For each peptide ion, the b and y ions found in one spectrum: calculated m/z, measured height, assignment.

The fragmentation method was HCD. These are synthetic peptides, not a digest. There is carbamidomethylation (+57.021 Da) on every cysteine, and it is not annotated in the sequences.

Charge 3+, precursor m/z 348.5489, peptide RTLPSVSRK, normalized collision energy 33
147.113 30 y1
258.156 350 b2
303.214 20 y2
337.203 50 y6++
371.240 999 b3
390.246 370 y3
489.314 260 y4
555.325 170 b5
576.346 509 y5
673.399 120 y6

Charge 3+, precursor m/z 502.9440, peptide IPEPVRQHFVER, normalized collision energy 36
175.119 150 y1
403.230 30 y3
486.262 20 y7++
535.796 30 y8++
536.308 20 b5
550.298 40 y4
584.323 999 y9++
648.844 230 y10++
687.357 40 y5
697.370 360 y11++
815.416 50 y6

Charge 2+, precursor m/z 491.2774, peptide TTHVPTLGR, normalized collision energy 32
175.119 30 y1
203.103 20 b2
340.162 320 b3
390.230 100 y7++
404.222 20 b8++
439.230 70 b4
440.754 30 y8++
446.272 20 y4
543.325 999 y5
642.393 220 y6
779.452 80 y7

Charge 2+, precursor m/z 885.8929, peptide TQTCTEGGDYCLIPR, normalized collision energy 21
175.119 20 y1
230.114 270 b2
272.172 999 y2
331.161 90 b3
385.256 190 y3
491.192 50 b4
498.340 30 y4
592.240 40 b5
658.370 70 y5
720.816 40 y12++
721.282 120 b6
771.340 280 y13++
778.304 20 b7
821.434 70 y6
936.461 70 y7
950.352 40 b9
993.482 90 y8
1050.504 370 y9
1113.415 30 b10
1179.546 190 y10
1273.446 30 b11
1280.594 180 y11
1386.530 90 b12
1440.625 130 y12
1499.614 320 b13
1541.672 280 y13

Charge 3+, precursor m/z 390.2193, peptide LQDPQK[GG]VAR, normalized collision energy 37
175.119 669 y1
242.150 210 b2
246.156 699 y2
345.224 999 y3
357.177 270 b3
406.741 290 y6++
454.230 30 b4
462.251 20 b7++
582.288 20 b5
587.362 609 y4
715.421 450 y5
812.474 370 y6
927.501 10 y7

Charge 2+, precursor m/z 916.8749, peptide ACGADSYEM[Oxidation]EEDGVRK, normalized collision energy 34
147.113 20 y1
232.075 360 b2
289.096 789 b3
303.214 130 y2
360.134 80 b4
459.304 999 y4
475.161 90 b5
562.193 40 b6
574.331 220 y5
679.798 60 y11++
703.373 230 y6
737.312 20 y12++
801.341 60 y14++
832.416 240 y7
881.356 20 y15++
979.451 190 y8
1108.494 180 y9
1271.557 120 y10
1358.589 180 y11
1473.616 130 y12
1601.675 70 y14

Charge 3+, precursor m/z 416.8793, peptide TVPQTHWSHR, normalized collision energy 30
175.119 250 y1
201.123 280 b2
293.148 40 y4++
312.178 70 y2
361.678 90 y5++
399.210 250 y3
412.202 120 y6++
476.231 100 y7++
524.757 999 y8++
585.289 350 y4
722.348 270 y5
823.396 529 y6
951.454 80 y7

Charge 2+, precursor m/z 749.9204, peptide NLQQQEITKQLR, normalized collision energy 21
175.119 166 y1
288.203 166 y2
356.193 433 b3
416.262 200 y3
612.310 133 b5
636.357 999 y10++
645.404 466 y5
692.899 233 y11++
758.488 333 y6
854.437 166 b7
887.531 166 y7
1015.589 433 y8
1143.648 599 y9
1324.722 133 b11

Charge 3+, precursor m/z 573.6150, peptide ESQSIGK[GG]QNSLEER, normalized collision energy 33
175.119 230 y1
217.082 60 b2
273.648 20 y4++
304.162 420 y2
345.140 40 b3
432.173 60 b4
433.204 589 y3
546.288 579 y4
559.283 250 y8++
587.794 480 y9++
633.320 739 y5
644.336 140 y10++
687.852 160 y11++
747.363 999 y6
795.398 30 y13++
844.416 20 b7
875.422 819 y7
972.474 30 b8
1117.560 50 y8
1174.581 220 y9

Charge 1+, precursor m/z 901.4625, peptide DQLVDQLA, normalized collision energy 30
203.139 20 y2
244.093 999 b2
331.198 20 y3
357.177 859 b3
456.245 230 b4
571.272 60 b5
699.331 60 b6
812.415 60 b7

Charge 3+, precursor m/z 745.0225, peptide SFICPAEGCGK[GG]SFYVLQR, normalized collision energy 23
175.119 20 y1
235.108 250 b2
303.178 30 y2
348.192 140 b3
416.262 40 y3
508.222 90 b4
515.330 40 y4
606.330 10 y9++
661.287 20 b11++
678.393 60 y5
714.856 50 y11++
779.378 30 y12++
805.355 20 b7
814.896 20 y13++
825.462 30 y6
863.422 999 y14++
912.494 70 y7
943.438 559 y15++
999.980 200 y16++
1428.705 10 y11

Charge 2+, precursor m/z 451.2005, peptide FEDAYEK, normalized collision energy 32
147.113 230 y1
276.155 380 y2
277.118 230 b2
392.145 110 b3
439.219 310 y3
463.182 30 b4
510.256 370 y4
625.283 999 y5
754.325 699 y6